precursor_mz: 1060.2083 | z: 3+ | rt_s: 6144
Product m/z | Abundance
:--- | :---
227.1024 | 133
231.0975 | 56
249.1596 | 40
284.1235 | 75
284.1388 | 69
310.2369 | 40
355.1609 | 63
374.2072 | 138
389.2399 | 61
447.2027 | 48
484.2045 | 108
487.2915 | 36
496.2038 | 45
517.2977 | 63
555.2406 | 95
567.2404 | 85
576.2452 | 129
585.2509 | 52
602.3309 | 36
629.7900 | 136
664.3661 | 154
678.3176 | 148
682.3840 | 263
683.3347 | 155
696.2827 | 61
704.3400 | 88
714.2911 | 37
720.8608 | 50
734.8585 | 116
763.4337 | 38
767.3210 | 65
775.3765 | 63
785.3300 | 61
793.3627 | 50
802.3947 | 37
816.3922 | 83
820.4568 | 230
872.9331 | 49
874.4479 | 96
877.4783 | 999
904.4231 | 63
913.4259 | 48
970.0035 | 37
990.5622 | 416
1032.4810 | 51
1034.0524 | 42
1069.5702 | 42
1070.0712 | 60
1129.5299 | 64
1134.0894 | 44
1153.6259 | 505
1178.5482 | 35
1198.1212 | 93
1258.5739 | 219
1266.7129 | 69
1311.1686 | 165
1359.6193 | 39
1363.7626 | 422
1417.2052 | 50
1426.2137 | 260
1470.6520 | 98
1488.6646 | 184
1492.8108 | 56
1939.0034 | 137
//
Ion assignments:
227.1024	int PE
231.0975	int ET
284.1235	int PEG
284.1388	int PW
355.1609	int PEGA
374.2072	int PIY
389.2399	y3
447.2027	int PWY
484.2045	int PEGAE
487.2915	int PIYL
517.2977	y4
555.2406	int PEGAEA
576.2452	int PWYE
664.3661	y5
682.3840	y12++
763.4337	y6
820.4568	y7
877.4783	y8
970.0035	y16++
990.5622	y9
1034.0524	y17++
1069.5702	y18++
1070.0712	y18++ isotope
1134.0894	y19++
1153.6259	y10
1198.1212	y21++
1266.7129	y11
1311.1686	y23++
1363.7626	y12
1417.2052	y25-H2O++
1426.2137	y25++
1492.8108	y13
1939.0034	y16
Best candidate: [Carbamyl]-QRETPEGAEAKPWYEPIYLGGVFQLEK
Est. probability: 0.90
Chemical formula: C146H216N36O44
Monoisotopic mass: 3177.5771 Da
Precursor mass error: +8.2 ppm
Matched intensity: 68%
Bond coverage: 18 of 26
From protein: Tumor necrosis factor (TNF, P01375)
Location: 178-204
Taxon: Homo sapiens
Stretches of unproven order: Q1-R2, E3-T4, P5-E6, G7-A8, P12-Y14, L25-K27

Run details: Organism(s): Homo sapiens. Conditions of this sample: strain: A549; material: cells; treatment: TNF-alpha; extract: FLAG-TNF receptor complex pull-down, in-gel digestion; method: SILAC labelling; fraction: 8. The experiment used HCD for fragmentation.